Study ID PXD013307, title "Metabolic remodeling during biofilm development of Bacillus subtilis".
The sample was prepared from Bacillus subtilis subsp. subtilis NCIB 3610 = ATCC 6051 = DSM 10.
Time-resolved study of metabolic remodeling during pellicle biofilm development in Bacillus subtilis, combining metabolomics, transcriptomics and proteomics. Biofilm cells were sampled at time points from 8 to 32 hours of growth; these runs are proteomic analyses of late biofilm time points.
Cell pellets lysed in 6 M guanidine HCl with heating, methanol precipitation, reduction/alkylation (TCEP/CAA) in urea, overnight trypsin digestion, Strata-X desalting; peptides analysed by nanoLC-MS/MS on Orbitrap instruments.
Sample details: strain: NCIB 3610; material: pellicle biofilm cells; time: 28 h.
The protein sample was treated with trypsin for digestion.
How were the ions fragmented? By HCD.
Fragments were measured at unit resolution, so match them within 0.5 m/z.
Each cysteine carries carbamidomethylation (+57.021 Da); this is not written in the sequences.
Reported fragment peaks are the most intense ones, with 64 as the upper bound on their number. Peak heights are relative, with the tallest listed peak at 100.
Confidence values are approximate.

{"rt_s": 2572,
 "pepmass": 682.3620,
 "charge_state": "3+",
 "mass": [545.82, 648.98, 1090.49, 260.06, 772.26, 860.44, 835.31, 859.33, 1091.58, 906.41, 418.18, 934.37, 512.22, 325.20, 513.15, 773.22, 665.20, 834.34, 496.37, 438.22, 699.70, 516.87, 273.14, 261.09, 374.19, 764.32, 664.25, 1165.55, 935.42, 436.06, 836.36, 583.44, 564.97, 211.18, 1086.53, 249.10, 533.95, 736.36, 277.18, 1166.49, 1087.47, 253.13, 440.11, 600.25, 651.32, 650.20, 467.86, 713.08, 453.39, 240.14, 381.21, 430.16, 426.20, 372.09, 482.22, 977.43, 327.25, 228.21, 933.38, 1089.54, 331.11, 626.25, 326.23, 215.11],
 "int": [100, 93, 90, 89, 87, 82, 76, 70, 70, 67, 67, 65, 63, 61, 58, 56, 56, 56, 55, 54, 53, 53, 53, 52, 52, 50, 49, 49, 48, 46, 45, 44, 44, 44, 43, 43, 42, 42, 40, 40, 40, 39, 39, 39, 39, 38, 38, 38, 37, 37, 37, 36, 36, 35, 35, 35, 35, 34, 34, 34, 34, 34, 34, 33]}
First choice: VSGQYITPINISPYHDIK
Conf.: 99%
Modified residues: none | Monoisotopic mass: 2044.0629 Da | Intensity explained: 20% | Protein: Uncharacterized protein YddM (yddM, P96650) | Location: 49-66 | Organism: Bacillus subtilis | Stretches of unproven order: V1-Q4, Y5-I6, N10-I11, P13-Y14, H15-D16, I17-K18
Fragment matches: y11²⁺ at 648.98; y2 at 260.06; y6 at 772.26; y7 at 859.33; y4 at 512.22; y6 isotope at 773.22; y12²⁺ at 699.70; y9 at 1086.53; y10²⁺ at 600.25; b4 at 372.09